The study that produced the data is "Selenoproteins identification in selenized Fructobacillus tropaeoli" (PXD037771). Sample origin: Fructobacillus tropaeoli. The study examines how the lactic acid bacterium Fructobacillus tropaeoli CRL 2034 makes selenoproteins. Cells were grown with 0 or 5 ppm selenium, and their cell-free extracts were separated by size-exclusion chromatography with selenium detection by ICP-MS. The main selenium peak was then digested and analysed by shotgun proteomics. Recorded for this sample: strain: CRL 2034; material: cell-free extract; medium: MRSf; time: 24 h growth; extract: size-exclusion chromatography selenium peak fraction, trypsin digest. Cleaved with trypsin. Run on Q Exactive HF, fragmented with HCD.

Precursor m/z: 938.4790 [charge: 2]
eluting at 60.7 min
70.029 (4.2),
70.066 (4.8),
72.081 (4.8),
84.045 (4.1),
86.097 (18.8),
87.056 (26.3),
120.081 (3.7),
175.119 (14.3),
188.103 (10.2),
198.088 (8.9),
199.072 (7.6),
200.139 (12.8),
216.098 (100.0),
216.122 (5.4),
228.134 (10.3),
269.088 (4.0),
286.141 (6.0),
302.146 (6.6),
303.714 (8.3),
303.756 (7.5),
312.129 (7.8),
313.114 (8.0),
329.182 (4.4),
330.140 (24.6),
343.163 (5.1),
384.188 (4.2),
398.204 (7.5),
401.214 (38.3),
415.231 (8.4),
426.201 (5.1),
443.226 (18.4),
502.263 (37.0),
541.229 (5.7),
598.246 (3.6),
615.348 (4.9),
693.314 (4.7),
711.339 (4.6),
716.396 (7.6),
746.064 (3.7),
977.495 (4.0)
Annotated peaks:
175.119 y1 +R
401.214 y3 +PE
502.263 y4 +T
615.348 y5 +I
716.396 y6 +T
216.098 b2 +NT
330.140 b3 +N
443.226 b4 +I
384.188 y3-NH3
198.088 b2-H2O
199.072 b2-NH3
312.129 b3-H2O
313.114 b3-NH3
426.201 b4-NH3
541.229 b5-NH3
598.246 b6-NH3
711.339 b7-NH3
87.056 a1
188.103 a2
302.146 a3
415.231 a4
200.139 internal NI-CO
228.134 internal NI
286.141 internal IDG
329.182 internal TNI
343.163 internal NID
70.066 P immonium
84.045 E-H2O immonium
86.097 L/I immonium
Proposed sequence: NTNIDGLISTMTITPER (secure)
Taxon: Fructobacillus tropaeoli | Observed mass: 1874.943 Da | Order not shown by the fragments: N1-T2, D5-M11, P15-E16